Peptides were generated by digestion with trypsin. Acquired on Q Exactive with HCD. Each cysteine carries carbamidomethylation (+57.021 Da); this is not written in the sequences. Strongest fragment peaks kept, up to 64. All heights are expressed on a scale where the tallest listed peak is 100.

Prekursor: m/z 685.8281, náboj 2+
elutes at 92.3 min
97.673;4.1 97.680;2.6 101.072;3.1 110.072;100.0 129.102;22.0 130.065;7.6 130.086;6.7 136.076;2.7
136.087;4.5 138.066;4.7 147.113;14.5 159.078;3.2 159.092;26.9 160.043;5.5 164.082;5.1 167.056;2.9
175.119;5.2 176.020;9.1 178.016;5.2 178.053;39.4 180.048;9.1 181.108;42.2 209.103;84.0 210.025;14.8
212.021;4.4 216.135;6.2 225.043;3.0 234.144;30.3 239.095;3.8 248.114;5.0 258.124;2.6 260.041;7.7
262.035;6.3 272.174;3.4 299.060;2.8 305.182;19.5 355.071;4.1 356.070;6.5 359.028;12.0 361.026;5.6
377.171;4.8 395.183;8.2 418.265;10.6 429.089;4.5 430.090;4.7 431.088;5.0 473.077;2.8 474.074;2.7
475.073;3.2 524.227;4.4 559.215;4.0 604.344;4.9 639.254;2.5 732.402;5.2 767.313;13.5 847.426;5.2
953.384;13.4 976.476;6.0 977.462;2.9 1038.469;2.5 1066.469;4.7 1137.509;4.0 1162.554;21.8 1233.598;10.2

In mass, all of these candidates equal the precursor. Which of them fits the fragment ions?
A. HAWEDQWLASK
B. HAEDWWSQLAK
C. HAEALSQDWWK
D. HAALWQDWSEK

Choice A, HAWEDQWLASK. Matching b and y ions: 18 for A, 6 for B, 5 for C and 4 for D.

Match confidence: high, 99%
Annotated peaks: [(147.113, "y1+"), (234.144, "y2+"), (305.182, "y3+"), (418.265, "y4+"), (604.344, "y5+"), (732.402, "y6+"), (847.426, "y7+"), (976.476, "y8+"), (1162.554, "y9+"), (1233.598, "y10+"), (209.103, "b2+"), (395.183, "b3+"), (524.227, "b4+"), (639.254, "b5+"), (767.313, "b6+"), (953.384, "b7+"), (1066.469, "b8+"), (1137.509, "b9+"), (129.102, "y1-H2O+"), (130.086, "y1-NH3+"), (216.135, "y2-H2O+"), (377.171, "b3-H2O+"), (181.108, "a2+"), (258.124, "int. AW"), (559.215, "int. WEDQ"), (101.072, "Q immonium"), (110.072, "H immonium"), (159.092, "W immonium")]